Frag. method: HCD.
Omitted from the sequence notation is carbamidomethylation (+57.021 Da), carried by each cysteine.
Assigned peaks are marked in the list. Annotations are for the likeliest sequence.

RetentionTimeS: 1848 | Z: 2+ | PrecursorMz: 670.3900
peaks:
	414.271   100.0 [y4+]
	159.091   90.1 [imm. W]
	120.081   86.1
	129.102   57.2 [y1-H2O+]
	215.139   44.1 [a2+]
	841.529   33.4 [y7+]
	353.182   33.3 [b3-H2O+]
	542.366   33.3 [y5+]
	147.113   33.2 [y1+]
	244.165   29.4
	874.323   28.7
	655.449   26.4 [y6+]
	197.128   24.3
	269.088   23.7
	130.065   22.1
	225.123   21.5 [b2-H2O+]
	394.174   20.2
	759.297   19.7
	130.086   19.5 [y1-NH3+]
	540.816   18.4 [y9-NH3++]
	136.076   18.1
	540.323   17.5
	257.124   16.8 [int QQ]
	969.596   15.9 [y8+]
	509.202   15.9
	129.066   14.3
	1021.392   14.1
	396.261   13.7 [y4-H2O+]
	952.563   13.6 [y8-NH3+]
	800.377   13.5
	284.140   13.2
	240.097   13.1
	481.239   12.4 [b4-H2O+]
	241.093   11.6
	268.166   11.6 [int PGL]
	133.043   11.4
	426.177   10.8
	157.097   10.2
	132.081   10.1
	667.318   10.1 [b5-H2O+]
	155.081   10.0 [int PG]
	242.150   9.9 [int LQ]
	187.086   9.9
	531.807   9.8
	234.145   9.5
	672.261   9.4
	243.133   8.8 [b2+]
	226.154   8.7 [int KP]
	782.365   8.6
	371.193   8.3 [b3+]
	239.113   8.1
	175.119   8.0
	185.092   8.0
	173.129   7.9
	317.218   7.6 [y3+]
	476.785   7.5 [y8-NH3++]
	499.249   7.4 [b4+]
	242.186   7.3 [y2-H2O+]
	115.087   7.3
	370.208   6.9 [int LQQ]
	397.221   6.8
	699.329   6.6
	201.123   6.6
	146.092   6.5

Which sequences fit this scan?
ELQQWLKPGLK
P(correct): 0.99

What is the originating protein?
Monocyte differentiation antigen CD14 (CD14, P08571), residues 163 to 173.